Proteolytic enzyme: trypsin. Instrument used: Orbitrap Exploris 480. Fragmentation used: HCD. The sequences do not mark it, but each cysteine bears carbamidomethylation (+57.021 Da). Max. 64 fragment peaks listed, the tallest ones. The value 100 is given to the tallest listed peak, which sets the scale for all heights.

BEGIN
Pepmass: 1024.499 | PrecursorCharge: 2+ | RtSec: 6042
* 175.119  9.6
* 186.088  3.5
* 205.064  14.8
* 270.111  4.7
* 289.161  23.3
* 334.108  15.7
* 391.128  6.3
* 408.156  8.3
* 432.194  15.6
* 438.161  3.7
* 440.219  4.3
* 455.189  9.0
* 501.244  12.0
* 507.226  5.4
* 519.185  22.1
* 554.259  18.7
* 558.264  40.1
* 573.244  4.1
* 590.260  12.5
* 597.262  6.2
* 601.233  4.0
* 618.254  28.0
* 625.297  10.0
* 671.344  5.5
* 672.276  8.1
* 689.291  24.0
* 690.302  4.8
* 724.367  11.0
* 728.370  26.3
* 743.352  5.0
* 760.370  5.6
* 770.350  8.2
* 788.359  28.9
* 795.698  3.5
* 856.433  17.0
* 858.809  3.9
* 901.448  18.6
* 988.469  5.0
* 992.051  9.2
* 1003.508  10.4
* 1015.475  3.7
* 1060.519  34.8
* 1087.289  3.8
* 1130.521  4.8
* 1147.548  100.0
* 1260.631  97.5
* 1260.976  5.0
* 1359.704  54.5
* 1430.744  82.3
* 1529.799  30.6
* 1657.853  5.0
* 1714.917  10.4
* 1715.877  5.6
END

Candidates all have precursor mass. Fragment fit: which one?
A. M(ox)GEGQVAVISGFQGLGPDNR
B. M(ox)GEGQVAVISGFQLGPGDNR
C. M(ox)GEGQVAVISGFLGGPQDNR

Choice A, M(ox)GEGQVAVISGFQGLGPDNR.

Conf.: confident
Fragment assignments:
- y1, 175.119
- y2, 289.161
- y4, 501.244
- y5, 558.264
- y6, 671.344
- y7, 728.370
- y8, 856.433
- y9, 1003.508
- y10, 1060.519
- y11, 1147.548
- y12, 1260.631
- y13, 1359.704
- y14, 1430.744
- y15, 1529.799
- y16, 1657.853
- y17, 1714.917
- b2, 205.064
- b3, 334.108
- b4, 391.128
- b5, 519.185
- b6, 618.254
- b7, 689.291
- b8, 788.359
- b9, 901.448
- b10, 988.469
- y11-NH3, 1130.521
- b3-CH4SO, 270.111
- b5-CH4SO, 455.189
- b6-CH4SO, 554.259
- b6-NH3, 601.233
- b7-CH4SO, 625.297
- b7-NH3, 672.276
- b8-CH4SO, 724.367
- b8-H2O, 770.350
- a6, 590.260
- a8, 760.370
- p-H2O 2+, 1015.475
- internal-GQ, 186.088